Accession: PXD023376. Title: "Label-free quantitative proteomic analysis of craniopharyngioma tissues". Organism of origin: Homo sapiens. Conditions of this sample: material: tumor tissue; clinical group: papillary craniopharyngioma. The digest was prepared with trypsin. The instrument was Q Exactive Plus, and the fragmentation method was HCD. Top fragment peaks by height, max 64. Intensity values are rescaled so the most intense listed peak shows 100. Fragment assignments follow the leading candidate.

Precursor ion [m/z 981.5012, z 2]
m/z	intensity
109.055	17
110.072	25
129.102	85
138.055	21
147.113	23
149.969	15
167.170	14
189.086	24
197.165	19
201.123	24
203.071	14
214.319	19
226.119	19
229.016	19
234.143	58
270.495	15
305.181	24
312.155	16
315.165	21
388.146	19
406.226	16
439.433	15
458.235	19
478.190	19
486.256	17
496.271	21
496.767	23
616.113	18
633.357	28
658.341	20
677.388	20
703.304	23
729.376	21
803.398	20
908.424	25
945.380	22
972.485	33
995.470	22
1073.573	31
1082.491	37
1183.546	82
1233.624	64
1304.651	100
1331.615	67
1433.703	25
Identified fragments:
  129.10 y1-H2O
  147.11 y1
  226.12 b2-H2O
  234.14 y2
  305.18 y3
  315.17 b3
  406.23 y4
  633.36 y6
  658.34 b6
  729.38 b7
  972.49 parent-H2O^2
  1233.62 y12
  1304.65 y13
  1433.70 y14
Best hit: KDATLEAC(+57.02)AGALQNLTASK
Confidence in the match: secure, 99%
Other possibilities: -
Modifications: carbamidomethylation on C8; Molecular formula: C81H140N24O30S; Theoretical neutral mass: 1960.9888 Da; Mass error: -0.5 ppm; Source protein: Plakophilin-1 (PKP1, Q13835); Organism: Homo sapiens; Neutral mass: 1960.988 Da; Stretches of unproven order: K1-A3, T4-L5, C8-Q13, N14-L15